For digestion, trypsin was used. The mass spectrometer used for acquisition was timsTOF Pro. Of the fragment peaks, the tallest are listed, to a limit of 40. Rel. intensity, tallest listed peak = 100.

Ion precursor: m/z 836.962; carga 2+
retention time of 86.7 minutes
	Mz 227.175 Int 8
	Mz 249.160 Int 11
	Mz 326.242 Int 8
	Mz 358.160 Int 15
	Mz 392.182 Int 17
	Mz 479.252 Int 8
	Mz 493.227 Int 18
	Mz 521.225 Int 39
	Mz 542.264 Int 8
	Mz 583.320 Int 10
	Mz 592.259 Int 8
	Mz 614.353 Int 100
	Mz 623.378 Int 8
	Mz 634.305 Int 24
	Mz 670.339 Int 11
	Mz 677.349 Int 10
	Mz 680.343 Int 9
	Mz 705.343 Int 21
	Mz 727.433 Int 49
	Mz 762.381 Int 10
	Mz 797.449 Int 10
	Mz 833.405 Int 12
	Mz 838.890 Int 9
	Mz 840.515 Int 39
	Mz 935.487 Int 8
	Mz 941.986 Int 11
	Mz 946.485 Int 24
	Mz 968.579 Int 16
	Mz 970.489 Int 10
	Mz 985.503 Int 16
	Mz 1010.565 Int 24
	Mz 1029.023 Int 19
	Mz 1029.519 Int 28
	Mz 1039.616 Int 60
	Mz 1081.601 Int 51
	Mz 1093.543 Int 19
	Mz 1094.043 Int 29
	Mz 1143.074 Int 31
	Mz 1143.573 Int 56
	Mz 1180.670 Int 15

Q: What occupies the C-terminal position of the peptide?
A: Lysine, K.

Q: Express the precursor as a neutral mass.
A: 1671.909 Da [(m/z − 1.00728) × 2].

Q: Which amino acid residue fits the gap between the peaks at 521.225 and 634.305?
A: The match is leucine or isoleucine (L/I): gap 113.080, residue mass 113.084.

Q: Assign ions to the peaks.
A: 614.353 y6+, 1039.616 y10+, 727.433 y7+, 840.515 y8+, 521.225 b4+, 634.305 b5+, 946.485 b8+, 705.343 b6+, 493.227 a4+, 392.182 b3+, 968.579 y9+, 358.160 int IDE, 833.405 b7+, 249.160 a2+, 677.349 a6+

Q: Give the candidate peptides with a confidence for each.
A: YIDEIAQLLPIDAAK 99%
Probably co-isolated: IIVESSNDVC[Carbamidomethyl]TIVAGGVTLHEAVK (3+, m/z 837.78): 227.175 b2+, 326.242 b3+, 583.320 y5+, 797.449 y7+, 1010.565 y10+, 1081.601 y11+, 1180.670 y12+